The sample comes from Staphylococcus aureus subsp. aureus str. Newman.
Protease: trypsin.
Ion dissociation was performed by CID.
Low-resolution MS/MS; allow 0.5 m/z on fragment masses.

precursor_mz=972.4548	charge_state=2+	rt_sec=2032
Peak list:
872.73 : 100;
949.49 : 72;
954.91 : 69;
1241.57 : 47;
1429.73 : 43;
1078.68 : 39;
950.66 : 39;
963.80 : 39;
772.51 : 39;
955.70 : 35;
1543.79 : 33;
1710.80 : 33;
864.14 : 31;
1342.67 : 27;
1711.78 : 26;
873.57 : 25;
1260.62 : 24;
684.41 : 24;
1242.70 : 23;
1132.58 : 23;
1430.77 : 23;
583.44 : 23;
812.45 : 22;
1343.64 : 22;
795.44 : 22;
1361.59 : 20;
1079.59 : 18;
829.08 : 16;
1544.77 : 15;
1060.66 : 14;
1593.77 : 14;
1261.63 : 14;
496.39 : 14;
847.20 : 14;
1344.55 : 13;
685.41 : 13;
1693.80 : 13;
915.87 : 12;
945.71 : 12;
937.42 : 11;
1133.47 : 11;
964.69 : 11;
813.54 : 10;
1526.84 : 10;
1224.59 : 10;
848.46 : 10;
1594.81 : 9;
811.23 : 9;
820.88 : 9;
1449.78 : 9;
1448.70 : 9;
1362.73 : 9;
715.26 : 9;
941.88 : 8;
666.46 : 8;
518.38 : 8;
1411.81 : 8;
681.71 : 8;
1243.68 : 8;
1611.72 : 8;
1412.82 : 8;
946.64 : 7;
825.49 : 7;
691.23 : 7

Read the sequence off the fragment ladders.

Precursor m/z = 972.4548, charge = 2+, neutral mass = 1942.895 Da.

The y series is read from the C-terminus and starts from water plus a proton (19.018):
y 496.39: +477.37 = a gap, not read here
y 583.44: +87.05 = S
y 684.41: +100.97 = T
y 812.45: +128.04 = K/Q
y 949.49: +137.04 = H
y 1078.68: +129.19 = E
y 1241.57: +162.89 = Y
y 1342.67: +101.10 = T
y 1429.73: +87.06 = S
y 1543.79: +114.06 = N
Gap from the last y ion to MH+: 400.11 = a gap, not read here

Reading the b ions from the N-terminus, with a proton (1.007) as the start:
b 1132.58: +1131.57 = a gap, not read here
b 1260.62: +128.04 = K/Q
b 1361.59: +100.97 = T
b 1448.70: +87.11 = S
b 1611.72: +163.02 = Y
b 1710.80: +99.08 = V
Mass difference, last b ion to MH+ minus H2O: 215.09 = possibly K/Q + S, or N + T (order not shown)

From these steps alone: <gap 400.11>NSTYEH(K/Q)TSYV<gap 215.09>.

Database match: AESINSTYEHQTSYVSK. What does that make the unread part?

AESI accounts for the 400.11 gap (calc. 400.196).
SK accounts for the 215.09 gap (calc. 215.127).
Peptide mass: 1942.891 Da (calculated).

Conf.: 99%
Labelled peaks:
y4: 496.39
y5: 583.44
y6-H2O: 666.46
y6: 684.41
y13²⁺: 772.51
y7-NH3: 795.44
y7: 812.45
y7 M+1: 813.54
y14²⁺: 829.08
b8-H2O: 848.46
y15²⁺: 872.73
y8: 949.49
y8 M+1: 950.66
parent-H2O²⁺: 963.80
y9-H2O: 1060.66
y9: 1078.68
y9 M+1: 1079.59
b10: 1132.58
b10 M+1: 1133.47
y10-NH3: 1224.59
y10: 1241.57
y10 M+1: 1242.70
b11: 1260.62
b11 M+1: 1261.63
y11: 1342.67
b12: 1361.59
b12 M+1: 1362.73
y12-H2O: 1411.81
y12-H2O M+1: 1412.82
y12: 1429.73
y12 M+1: 1430.77
b13: 1448.70
b13 M+1: 1449.78
y13: 1543.79
y13 M+1: 1544.77
b14-H2O: 1593.77
b14-H2O M+1: 1594.81
b14: 1611.72
b15-NH3: 1693.80
b15: 1710.80
b15 M+1: 1711.78